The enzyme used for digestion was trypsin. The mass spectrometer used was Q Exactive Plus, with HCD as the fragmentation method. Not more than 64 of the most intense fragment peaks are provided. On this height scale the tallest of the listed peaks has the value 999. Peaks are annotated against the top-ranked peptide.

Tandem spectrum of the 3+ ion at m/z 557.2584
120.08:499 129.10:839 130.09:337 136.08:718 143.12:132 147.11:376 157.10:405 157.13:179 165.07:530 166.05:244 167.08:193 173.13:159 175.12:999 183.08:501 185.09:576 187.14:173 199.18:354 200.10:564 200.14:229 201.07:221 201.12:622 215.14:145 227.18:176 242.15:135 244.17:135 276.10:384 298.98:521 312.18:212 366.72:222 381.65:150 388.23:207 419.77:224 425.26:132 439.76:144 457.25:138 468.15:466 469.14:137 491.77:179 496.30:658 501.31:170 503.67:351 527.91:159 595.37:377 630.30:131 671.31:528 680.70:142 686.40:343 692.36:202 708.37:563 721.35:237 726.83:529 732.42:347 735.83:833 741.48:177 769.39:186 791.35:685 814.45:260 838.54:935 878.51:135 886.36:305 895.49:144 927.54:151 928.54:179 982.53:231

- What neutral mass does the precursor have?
  1668.753 Da, where the mass equals 3 times (m/z − 1.00728).

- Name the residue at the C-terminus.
  Arginine, symbol R.

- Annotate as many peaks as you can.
  136.08 → imm. Y
175.12 → y1
183.08 → b2-NH3
200.10 → b2
312.18 → y2
366.72 → y6++
425.26 → y3
491.77 → y8++
496.30 → y4
595.37 → y5
671.31 → y10++
726.83 → y11-H2O++
732.42 → y6
735.83 → y11++
791.35 → y12-NH3++
895.49 → y7
982.53 → y8

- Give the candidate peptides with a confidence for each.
  AQEC[+125.0477]MSYHVALHR
Posterior probability: 0.99

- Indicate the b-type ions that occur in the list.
  b2.

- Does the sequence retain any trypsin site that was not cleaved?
  Count: 0.

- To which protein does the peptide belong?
  Uncharacterized protein, isoform A (Dmel\CG10555, Q9W3G1), residues 171 to 183; the same sequence is also encoded elsewhere (other genes: 1).